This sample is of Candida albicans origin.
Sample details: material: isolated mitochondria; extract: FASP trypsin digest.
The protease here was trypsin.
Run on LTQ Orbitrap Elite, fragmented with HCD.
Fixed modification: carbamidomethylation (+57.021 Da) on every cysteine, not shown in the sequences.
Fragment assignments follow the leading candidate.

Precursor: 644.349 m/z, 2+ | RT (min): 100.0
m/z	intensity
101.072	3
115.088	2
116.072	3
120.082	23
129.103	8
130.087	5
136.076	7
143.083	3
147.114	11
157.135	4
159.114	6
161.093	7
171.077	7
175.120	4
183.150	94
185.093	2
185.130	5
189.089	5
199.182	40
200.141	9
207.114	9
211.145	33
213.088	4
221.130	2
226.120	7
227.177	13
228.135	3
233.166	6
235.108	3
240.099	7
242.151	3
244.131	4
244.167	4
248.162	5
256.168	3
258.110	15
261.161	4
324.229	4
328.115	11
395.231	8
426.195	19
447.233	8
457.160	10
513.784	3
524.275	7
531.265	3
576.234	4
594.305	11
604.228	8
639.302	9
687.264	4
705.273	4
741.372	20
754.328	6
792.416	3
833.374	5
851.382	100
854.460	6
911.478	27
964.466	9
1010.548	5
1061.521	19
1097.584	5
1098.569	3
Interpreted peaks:
mz,ion
120.082,imm. F
129.103,y1-H2O
130.087,y1-NH3
147.114,y1
183.150,internal-LP-CO
185.093,internal-PD-CO
199.182,a2
211.145,internal-LP
213.088,internal-PD
227.177,b2
248.162,y2
324.229,b3
328.115,internal-PDD
395.231,y3
426.195,y7^2
457.160,internal-PDDE
524.275,y4
531.265,y9^2
604.228,internal-PDDEF
639.302,y5
705.273,internal-PDDEFT
754.328,y6
833.374,y7-H2O
851.382,y7
964.466,y8
1061.521,y9
Proposed peptide: LLPLPDDEFTK [99%]
Modified residues: none; Theoretical neutral mass: 1286.6758 Da; Share of listed intensity explained: 66%; Bonds covered: 9 of 10; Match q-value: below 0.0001; Observed mass: 1286.683 Da
Likely interfering peptide: TSSVGLFFGAGSR, charge 2, m/z 643.33; its peaks: y1 175.120, b2 189.089, y5 447.233, y6 594.305, y7 741.372, y8 854.460, y9 911.478, y10 1010.548, y11 1097.584